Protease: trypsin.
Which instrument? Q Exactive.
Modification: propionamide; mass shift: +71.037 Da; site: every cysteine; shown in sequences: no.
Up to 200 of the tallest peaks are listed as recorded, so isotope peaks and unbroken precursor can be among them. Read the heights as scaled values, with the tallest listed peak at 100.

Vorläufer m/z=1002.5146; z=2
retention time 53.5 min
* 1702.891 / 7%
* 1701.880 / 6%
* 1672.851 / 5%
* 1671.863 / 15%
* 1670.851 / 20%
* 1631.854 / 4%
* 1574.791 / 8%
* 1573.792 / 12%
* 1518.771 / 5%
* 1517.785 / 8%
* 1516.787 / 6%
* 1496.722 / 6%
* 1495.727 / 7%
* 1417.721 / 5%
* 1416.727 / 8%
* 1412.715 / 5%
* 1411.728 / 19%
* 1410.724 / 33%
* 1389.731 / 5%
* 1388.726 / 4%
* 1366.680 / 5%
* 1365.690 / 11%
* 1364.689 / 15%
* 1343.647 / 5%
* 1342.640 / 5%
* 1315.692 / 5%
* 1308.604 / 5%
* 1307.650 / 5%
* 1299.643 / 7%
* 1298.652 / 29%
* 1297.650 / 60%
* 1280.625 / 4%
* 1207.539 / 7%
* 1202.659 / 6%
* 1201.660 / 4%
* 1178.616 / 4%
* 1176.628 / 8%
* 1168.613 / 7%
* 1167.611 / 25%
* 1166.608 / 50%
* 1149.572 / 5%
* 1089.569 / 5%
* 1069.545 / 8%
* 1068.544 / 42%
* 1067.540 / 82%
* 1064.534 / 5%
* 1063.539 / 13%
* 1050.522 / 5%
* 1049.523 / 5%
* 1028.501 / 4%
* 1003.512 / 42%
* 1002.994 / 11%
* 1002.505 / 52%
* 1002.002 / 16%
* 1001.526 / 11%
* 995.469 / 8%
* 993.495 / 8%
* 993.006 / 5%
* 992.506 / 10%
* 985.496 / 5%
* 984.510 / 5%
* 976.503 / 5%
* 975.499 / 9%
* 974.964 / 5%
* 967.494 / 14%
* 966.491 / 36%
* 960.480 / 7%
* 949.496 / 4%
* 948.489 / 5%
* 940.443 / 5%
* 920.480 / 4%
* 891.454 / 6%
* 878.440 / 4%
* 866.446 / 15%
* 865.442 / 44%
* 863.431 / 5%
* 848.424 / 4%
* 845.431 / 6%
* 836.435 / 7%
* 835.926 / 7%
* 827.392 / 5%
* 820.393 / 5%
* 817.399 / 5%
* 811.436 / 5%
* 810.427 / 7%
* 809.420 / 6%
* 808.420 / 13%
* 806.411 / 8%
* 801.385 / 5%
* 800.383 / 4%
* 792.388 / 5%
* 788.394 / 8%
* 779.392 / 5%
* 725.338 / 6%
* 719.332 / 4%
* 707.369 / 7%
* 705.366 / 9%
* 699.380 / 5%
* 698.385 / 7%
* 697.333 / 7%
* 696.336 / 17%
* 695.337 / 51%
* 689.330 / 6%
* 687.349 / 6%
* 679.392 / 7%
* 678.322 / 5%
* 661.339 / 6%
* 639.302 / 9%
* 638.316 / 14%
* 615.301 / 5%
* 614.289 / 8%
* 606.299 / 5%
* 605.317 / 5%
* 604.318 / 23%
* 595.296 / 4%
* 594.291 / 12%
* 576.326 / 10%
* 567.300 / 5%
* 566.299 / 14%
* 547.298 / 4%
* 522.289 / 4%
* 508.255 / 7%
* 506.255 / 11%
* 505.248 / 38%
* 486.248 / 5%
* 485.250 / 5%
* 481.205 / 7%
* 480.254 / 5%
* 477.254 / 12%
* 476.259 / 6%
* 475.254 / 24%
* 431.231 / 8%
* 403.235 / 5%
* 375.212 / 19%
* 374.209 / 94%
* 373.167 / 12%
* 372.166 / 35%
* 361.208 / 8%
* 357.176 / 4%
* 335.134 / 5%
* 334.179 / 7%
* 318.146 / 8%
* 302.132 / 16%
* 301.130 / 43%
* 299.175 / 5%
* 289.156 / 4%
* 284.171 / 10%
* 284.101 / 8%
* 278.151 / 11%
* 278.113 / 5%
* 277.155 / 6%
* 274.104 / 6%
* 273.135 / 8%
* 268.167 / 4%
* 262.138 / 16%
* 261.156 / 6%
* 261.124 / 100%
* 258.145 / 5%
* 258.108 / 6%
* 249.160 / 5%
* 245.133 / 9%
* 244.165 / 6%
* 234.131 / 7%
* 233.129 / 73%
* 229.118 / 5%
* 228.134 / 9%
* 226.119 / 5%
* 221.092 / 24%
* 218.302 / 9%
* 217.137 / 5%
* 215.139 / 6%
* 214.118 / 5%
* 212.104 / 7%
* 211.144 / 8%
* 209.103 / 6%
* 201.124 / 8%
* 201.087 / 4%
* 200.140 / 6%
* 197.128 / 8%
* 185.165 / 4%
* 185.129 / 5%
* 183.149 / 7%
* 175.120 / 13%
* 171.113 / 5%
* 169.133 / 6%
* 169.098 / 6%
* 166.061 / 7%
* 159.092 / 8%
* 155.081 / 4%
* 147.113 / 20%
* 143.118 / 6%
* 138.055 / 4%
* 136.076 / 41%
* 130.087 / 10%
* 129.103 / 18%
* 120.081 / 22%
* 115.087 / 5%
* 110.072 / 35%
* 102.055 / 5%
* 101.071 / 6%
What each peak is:
mz,ion
129.10,y1-H2O
130.09,y1-NH3
136.08,Imm-Y
147.11,y1
221.09,b2
228.13,internal-GIG
262.14,y2
268.17,internal-GIP
334.18,b3
335.13,internal-GYN
361.21,y3
374.21,internal-IPY
375.21,internal-IPY isotope
403.24,a4
431.23,b4
475.25,y4
476.26,y4 isotope
505.25,internal-PYLM
506.26,internal-PYLM isotope
566.30,a5
567.30,a5 isotope
594.29,b5
595.30,b5 isotope
604.32,internal-PYLMV
605.32,internal-PYLMV isotope
638.32,y5
695.34,y6
696.34,y6 isotope
705.37,internal-PYLMVT
808.42,y7
809.42,y7 isotope
835.93,y15++
836.44,y15++ isotope
848.42,y8-NH3
865.44,y8
866.45,y8 isotope
948.49,y9-H2O
949.50,y9-H2O isotope
966.49,y9
967.49,y9 isotope
1049.52,y10-H2O
1050.52,y10-NH3
1067.54,y10
1068.54,y10 isotope
1069.55,y10 2nd isotope
1149.57,y11-NH3
1166.61,y11
1167.61,y11 isotope
1168.61,y11 2nd isotope
1280.63,y12-NH3
1297.65,y12
1298.65,y12 isotope
1410.72,y13
1411.73,y13 isotope
1573.79,y14
1574.79,y14 isotope
1670.85,y15
1671.86,y15 isotope
Putative peptide: YGIPYLMVTTGIGYNVDK
Match probability: 99%
Formula: C93H142N20O27S; Calculated mass: 2003.0074 Da; Error: +3.6 ppm; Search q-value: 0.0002
Another precursor seems to contribute: YHAIEWLNYIATELHK/2 at m/z 1001.02, with y2 284.17, b2 301.13, b3 372.17, b4 485.25, y6 698.39, y10 1201.66, y12 1516.79